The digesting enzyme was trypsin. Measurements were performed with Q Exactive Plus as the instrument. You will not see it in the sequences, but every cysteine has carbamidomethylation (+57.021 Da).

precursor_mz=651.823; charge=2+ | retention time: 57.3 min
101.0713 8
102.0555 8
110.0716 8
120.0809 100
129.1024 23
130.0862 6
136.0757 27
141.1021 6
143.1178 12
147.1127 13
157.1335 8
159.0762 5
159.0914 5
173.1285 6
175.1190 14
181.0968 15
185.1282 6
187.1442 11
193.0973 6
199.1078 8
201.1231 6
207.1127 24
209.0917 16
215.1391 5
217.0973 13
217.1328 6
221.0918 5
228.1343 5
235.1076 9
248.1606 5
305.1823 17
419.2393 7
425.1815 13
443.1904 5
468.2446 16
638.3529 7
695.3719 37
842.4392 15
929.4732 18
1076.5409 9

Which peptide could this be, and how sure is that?
1. EPFSFGGLYGTK 99%

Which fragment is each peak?
a1 102.0555, Imm-F 120.0809, y1-18 129.1024, y1-17 130.0862, Imm-Y 136.0757, y1 147.1127, GT internal 159.0762, YG-28 internal 193.0973, a2 199.1078, FS-28 internal 207.1127, b2-18 209.0917, FS-18 internal 217.0973, YG internal 221.0918, GGL internal 228.1343, FS internal 235.1076, y2 248.1606, y3 305.1823, b4-18 443.1904, y4 468.2446, y6 638.3529, y7 695.3719, y8 842.4392, y9 929.4732, y10 1076.5409

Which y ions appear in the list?
y1, y2, y3, y4, y6, y7, y8, y9 and y10.

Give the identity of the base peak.
m/z 120.0809 is assigned as Imm-F, that is, the immonium ion of phenylalanine.

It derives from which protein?
methylmalonate-semialdehyde dehydrogenase (CoA acylating) (PTTT1_LOCUS13502, A0A8J9THY1), residues 454 to 465.